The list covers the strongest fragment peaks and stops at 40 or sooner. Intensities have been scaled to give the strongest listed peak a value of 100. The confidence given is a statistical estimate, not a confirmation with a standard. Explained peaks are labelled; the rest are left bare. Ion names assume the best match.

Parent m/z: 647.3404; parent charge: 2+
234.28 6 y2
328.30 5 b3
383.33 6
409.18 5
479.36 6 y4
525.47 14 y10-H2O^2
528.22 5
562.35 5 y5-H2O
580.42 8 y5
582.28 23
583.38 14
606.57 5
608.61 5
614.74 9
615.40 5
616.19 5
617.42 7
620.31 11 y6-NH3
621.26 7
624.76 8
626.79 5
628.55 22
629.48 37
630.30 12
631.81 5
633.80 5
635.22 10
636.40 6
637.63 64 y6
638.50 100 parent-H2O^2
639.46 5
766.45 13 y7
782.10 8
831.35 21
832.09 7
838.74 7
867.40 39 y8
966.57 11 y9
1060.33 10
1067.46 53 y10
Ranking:
* LITVTEGTNMSK, probability 0.99
Modified residues: none | Calculated mass: 1292.6646 Da | Share of listed intensity explained: 56% | Cleavages seen: 8 of 11 | Precursor neutral mass: 1292.666 Da | Residues the ladder does not order: N9-M10, S11-K12

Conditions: Species listed for the study: Bathymodiolus thermophilus and Bathymodiolus azoricus. Protein cleavage by trypsin. Fragment masses are of low resolution, good to about 0.5 m/z.